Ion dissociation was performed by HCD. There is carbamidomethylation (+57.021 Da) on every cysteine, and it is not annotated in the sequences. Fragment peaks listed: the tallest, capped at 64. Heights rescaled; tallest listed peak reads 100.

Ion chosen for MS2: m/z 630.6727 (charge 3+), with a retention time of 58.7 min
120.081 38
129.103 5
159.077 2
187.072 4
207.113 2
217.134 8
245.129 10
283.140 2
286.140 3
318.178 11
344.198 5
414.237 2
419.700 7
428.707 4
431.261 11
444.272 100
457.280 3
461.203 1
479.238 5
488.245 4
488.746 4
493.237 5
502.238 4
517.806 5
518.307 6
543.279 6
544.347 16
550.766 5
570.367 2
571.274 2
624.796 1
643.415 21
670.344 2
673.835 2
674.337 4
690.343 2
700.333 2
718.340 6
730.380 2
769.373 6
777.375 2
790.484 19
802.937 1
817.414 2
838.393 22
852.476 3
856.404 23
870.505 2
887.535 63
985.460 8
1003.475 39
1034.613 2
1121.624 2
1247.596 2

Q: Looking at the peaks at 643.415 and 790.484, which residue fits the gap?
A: Taking the difference yields 147.069, in agreement with phenylalanine (F), residue mass 147.068.

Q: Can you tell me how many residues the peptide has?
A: 17 amino acid residues.

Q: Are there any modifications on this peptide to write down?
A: None.

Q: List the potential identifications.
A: ADVKEPESFPFVILGNK
Probability: 99%
Could also be: none found

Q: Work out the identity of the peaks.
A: y3+ (318.178), y4+ (431.261), y5+ (544.347), y6+ (643.415), y7+ (790.484), y8+ (887.535), y8++ (444.272), y9+ (1034.613), y9++ (517.806), y14++ (802.937), y15++ (852.476), b2+ (187.072), b3+ (286.140), b4+ (414.237), b5+ (543.279), b7+ (769.373), b8+ (856.404), b8++ (428.707), b9+ (1003.475), b9++ (502.238), b10++ (550.766), b11+ (1247.596), b12++ (673.835), b13++ (730.380), y1-H2O+ (129.103), y8-NH3+ (870.505), b8-H2O+ (838.393), b8-H2O++ (419.700), b9-H2O+ (985.460), b9-H2O++ (493.237), a2+ (159.077), int(FP-CO) (217.134), int(FP) (245.129), int(PFV) (344.198), int(PFVI) (457.280), int(PESF) (461.203), int(PFVIL) (570.367), Imm-F (120.081), y9++ 13C (518.307)

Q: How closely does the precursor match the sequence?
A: Calculated m/z: 630.6718; error: +1.5 ppm.

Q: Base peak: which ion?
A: The peak at m/z 444.272 is the ion y8++, which here means the last 8 residues (PFVILGNK), charge 2+.

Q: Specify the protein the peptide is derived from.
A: Ras-related protein Rab-9A (RAB9A, P51151), residues 109 to 125.

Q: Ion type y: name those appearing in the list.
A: y3, y4, y5, y6, y7, y8, y9, y14 and y15.